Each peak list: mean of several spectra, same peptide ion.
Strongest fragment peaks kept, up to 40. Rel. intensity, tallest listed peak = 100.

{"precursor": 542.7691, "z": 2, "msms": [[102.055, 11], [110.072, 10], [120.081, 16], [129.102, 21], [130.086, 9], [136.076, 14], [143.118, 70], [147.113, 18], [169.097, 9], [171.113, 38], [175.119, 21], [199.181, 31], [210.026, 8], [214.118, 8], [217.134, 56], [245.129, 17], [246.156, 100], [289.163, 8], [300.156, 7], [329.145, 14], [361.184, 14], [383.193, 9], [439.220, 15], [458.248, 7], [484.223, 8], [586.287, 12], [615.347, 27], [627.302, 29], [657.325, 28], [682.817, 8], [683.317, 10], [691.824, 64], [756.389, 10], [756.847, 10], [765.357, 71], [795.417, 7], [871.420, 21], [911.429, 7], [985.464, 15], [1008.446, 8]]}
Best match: VNDVAFYEK
Match confidence: 0.99
PTMs: none
Bonds covered: 7 of 8
Stretches of unproven order: Y7-E8
Peak identities:
- y(1) +K, 147.11
- y(3) +YE, 439.22
- y(4) +F, 586.29
- y(5) +A, 657.33
- y(6) +V, 756.39
- y(7) +D, 871.42
- y(8) +N, 985.46
- b(2) +VN, 214.12
- b(3) +D, 329.15
- y(1)-H2O, 129.10
- y(1)-NH3, 130.09
- imm(E), 102.06
- imm(F), 120.08
- imm(Y), 136.08

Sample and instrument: Source organism: Escherichia coli. MS/MS fragmentation: HCD.